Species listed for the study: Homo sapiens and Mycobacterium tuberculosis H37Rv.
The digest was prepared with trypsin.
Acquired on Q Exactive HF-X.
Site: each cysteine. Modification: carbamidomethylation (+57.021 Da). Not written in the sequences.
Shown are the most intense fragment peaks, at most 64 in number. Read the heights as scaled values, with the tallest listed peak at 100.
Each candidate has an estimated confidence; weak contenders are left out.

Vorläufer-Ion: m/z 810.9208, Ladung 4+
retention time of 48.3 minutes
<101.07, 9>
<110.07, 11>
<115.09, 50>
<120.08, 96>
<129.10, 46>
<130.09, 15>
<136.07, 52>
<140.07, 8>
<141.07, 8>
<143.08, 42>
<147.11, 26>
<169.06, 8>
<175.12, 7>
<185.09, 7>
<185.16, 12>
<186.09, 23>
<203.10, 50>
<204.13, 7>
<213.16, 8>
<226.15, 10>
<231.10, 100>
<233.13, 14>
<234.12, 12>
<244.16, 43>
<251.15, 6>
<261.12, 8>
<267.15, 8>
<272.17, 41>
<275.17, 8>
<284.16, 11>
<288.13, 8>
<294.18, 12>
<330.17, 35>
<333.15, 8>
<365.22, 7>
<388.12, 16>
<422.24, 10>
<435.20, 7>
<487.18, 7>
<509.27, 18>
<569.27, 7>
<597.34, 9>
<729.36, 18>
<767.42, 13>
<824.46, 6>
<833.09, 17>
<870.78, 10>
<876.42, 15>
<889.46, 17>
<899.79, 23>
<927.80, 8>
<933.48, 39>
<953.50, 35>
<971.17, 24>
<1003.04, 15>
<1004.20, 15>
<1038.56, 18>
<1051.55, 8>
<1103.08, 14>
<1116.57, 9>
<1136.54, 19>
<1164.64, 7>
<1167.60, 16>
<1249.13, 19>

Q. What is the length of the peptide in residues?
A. The peptide has 27 residues.

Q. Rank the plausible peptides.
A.
  TEVLTSLYEEAVKEDNTIHWTRPQKPR | very strong

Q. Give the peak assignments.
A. 101.07 (imm. Q) | 110.07 (imm. H) | 136.07 (imm. Y) | 175.12 (y1) | 185.16 (int. VL-CO) | 203.10 (a2) | 213.16 (int. VL) | 226.15 (int. KP) | 231.10 (b2) | 251.15 (int. IH) | 272.17 (y2) | 288.13 (int. WT) | 330.17 (b3) | 767.42 (y12(2+)) | 833.09 (y20(3+)) | 870.78 (y21(3+)) | 889.46 (y14(2+)) | 899.79 (y22(3+)) | 933.48 (y23(3+)) | 953.50 (y15(2+)) | 971.17 (y24(3+)) | 1003.04 (y16(2+)) | 1004.20 (y25(3+)) | 1038.56 (y17(2+)) | 1103.08 (y18(2+)) | 1167.60 (y19(2+)) | 1249.13 (y20(2+))

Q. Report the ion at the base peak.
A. m/z 231.10: b2, the first 2 residues (TE), charge 1+.

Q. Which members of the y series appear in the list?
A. y1, y2, y12, y14, y15, y16, y17, y18, y19, y20, y21, y22, y23, y24 and y25.

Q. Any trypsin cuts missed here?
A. 1: after K13.